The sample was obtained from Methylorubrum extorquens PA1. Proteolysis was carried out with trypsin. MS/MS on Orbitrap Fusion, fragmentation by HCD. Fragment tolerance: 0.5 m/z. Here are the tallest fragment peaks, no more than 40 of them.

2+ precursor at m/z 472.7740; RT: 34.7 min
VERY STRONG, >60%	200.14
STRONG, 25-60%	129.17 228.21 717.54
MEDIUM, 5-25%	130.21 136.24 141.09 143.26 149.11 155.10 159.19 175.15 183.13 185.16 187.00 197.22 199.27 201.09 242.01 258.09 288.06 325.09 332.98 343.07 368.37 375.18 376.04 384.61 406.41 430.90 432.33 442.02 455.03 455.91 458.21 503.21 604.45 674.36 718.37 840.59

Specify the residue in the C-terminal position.
K = lysine.

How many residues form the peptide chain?
Its length is 8 residues.

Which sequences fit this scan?
NIITQVEK
Probability correct: 0.99
Other contenders: none in contention

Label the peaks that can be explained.
y3 +VEK = 375.18, y4 +Q = 503.21, y5 +T = 604.45, y6 +I = 717.54, b2 +NI = 228.21, y1-H2O = 129.17, y2-H2O = 258.09, a2 = 200.14, y6 M+1 = 718.37

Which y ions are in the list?
y3, y4, y5 and y6.